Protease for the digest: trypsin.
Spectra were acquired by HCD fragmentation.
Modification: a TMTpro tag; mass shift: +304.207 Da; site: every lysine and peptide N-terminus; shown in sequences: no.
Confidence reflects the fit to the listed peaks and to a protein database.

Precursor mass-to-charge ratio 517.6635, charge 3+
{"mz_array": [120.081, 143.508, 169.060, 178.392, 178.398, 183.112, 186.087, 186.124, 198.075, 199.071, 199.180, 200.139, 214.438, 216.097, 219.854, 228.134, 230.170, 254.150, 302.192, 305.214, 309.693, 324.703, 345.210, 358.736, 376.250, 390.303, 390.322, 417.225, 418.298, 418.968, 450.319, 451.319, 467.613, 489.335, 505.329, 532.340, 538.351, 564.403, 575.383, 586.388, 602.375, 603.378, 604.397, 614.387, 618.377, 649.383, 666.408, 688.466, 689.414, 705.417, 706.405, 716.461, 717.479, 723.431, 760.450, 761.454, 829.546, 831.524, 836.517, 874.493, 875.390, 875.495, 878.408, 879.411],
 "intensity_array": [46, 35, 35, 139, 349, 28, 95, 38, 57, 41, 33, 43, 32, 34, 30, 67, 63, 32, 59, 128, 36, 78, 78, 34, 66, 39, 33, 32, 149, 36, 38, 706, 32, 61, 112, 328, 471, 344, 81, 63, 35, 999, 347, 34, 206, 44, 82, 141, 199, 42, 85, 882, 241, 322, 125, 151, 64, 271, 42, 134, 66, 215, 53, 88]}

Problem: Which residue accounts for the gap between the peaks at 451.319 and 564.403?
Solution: They sit 113.084 apart, and that matches leucine or isoleucine (L/I) (residue mass 113.084).

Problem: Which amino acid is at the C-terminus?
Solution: Lysine (K).

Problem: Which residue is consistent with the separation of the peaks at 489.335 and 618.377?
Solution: Taking the difference yields 129.042, in agreement with glutamate (E), residue mass 129.043.

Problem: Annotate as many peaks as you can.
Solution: 305.214 = cleaved tag | 376.250 = b1 | 451.319 = y1 | 489.335 = b2 | 564.403 = y2 | 618.377 = b3 | 689.414 = b4 | 760.450 = b5 | 874.493 = b6

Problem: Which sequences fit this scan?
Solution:
#1 ALEAANIIK (99%)
Likely also present: LNALIGQSK (3+), giving 532.340 = b2 | 538.351 = y2 | 603.378 = b3 | 666.408 = y3 | 716.461 = b4 | 723.431 = y4 | 829.546 = b5 | 836.517 = y5